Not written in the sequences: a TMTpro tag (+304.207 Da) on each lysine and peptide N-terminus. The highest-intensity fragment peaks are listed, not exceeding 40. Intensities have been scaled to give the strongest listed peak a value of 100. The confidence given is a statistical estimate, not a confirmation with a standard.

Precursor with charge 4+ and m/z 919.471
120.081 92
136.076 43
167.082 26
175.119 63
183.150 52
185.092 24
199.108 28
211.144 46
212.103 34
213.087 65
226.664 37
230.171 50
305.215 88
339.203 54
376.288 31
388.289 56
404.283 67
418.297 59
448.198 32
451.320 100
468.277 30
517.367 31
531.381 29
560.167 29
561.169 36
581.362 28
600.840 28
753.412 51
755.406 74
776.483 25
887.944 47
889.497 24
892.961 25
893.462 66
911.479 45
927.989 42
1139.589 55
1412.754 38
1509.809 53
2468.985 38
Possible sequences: {"YLGDASVEPDPLQMPTFPPDYGFPERK": 0.90}
Modified residues: only the fixed ones | Molecular formula: C157[13C]14H254N34[15N]4O49S | Monoisotopic mass: 3673.8624 Da | Share of listed intensity explained: 60% | Bonds covered: 10 of 26 | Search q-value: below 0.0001 | From protein: NADH dehydrogenase [ubiquinone] 1 beta subcomplex subunit 7 (NDUFB7, P17568) | Species: Homo sapiens | Precursor neutral mass: 3673.855 Da | Stretches of unproven order: G3-D4, A5-S6, V7-E8, P9-M14, P15-F17, P19-D20, Y21-R26
Ions assigned:
- y(1), 451.32
- y(7) 2+, 600.84
- y(9), 1412.75
- y(10), 1509.81
- y(10) 2+, 755.41
- y(13) 2+, 927.99
- b(1), 468.28
- b(2), 581.36
- b(4), 753.41
- b(6), 911.48
- b(8), 1139.59
- b(6)-H2O, 893.46
- int. PL-CO, 183.15
- int. PD-CO, 185.09
- int. PT, 199.11
- int. PL, 211.14
- int. PD, 213.09
- int. PLQ, 339.20
- imm F, 120.08
- imm Y, 136.08
- intact tag, 305.22

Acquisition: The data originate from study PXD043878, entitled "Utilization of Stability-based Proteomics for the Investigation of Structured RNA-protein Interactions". The origin of the sample is Homo sapiens. Conditions of this sample: strain: LNCaP; material: nuclear lysate. The proteins had been digested by trypsin. Tandem mass spectra were obtained on Orbitrap Exploris 480 by means of HCD fragmentation.